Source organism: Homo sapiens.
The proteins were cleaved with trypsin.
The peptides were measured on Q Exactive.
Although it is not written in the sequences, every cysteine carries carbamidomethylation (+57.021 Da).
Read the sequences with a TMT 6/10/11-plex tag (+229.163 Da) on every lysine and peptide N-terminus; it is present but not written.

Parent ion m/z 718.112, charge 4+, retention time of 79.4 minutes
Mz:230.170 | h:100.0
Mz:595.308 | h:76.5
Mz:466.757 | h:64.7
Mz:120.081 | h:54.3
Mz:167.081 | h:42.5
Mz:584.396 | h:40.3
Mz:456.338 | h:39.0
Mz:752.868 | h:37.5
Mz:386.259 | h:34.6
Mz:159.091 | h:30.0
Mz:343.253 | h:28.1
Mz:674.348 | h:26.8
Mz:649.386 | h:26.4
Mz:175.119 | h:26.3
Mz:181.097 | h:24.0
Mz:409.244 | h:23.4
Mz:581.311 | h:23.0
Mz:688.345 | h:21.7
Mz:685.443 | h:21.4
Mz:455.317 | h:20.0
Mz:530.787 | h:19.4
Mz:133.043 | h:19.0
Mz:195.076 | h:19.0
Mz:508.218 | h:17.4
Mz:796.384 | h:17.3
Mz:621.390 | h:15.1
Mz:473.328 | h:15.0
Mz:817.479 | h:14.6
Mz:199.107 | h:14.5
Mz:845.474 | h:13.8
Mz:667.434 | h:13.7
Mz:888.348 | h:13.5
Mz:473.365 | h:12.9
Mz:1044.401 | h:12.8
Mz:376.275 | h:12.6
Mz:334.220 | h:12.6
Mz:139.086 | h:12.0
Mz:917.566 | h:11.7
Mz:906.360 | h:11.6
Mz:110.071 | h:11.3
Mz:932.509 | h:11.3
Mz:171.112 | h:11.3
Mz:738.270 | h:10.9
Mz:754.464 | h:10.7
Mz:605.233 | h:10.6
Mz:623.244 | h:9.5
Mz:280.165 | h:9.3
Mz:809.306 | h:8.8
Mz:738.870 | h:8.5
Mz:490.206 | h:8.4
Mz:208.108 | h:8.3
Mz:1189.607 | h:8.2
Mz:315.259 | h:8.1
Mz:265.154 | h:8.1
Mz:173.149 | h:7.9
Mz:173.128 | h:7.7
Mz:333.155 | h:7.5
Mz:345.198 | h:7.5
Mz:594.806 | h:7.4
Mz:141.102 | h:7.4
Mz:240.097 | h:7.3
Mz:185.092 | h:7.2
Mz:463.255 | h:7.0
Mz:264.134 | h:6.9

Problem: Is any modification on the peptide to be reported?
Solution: Yes. Modification entry: phosphorylation on S11.

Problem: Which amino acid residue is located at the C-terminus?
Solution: F (phenylalanine).

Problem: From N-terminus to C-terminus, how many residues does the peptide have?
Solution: The peptide has 18 residues.

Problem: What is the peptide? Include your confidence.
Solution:
#1 DKDDQEWESPS[+79.9663]PPKPTVF - 0.90
#2 DKDDQEWES[+79.9663]PSPPKPTVF - 0.05

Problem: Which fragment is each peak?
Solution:
265.154 → y2
463.255 → y4
917.566 → y6
345.198 → b1
817.479 → b3
409.244 → b3^2+
932.509 → b4
466.757 → b4^2+
530.787 → b5^2+
1189.607 → b6
595.308 → b6^2+
688.345 → b7^2+
752.868 → b8^2+
796.384 → b9^2+
674.348 → y10-18^2+
738.870 → y11-18^2+
120.081 → F immonium
159.091 → W immonium
230.170 → tag ion